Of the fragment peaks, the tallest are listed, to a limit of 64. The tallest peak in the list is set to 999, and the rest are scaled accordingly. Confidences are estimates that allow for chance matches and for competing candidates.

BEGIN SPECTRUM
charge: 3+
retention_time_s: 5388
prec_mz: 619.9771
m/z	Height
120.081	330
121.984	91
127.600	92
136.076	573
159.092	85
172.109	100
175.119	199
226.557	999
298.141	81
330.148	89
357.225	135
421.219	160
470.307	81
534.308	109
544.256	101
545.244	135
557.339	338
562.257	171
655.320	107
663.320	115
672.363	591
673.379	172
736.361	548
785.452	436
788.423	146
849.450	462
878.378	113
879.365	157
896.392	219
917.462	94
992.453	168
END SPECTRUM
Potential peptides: {"QAFSQYGNILDSIVM[Oxidation]R": "probable, 90%"}
Mods: oxidation on M15; Chemical formula: C81H128N22O26S; Calculated mass: 1856.9091 Da; Explained intensity: 72%; Cleavages seen: 7 of 15; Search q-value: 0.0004
Annotation: 175.119 = y(1); 421.219 = y(3); 534.308 = y(4); 736.361 = y(6); 849.450 = y(7); 562.257 = b(5); 896.392 = b(8); 357.225 = y(3)-CH4SO; 470.307 = y(4)-CH4SO; 557.339 = y(5)-CH4SO; 672.363 = y(6)-CH4SO; 785.452 = y(7)-CH4SO; 330.148 = b(3)-NH3; 544.256 = b(5)-H2O; 545.244 = b(5)-NH3; 878.378 = b(8)-H2O; 879.365 = b(8)-NH3; 992.453 = b(9)-NH3; 172.109 = a(2); 120.081 = F immonium; 136.076 = Y immonium

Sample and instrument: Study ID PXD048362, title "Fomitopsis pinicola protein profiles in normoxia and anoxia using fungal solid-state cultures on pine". Species: Fomitopsis pinicola. The protease used was trypsin. MS used: Orbitrap Exploris 480.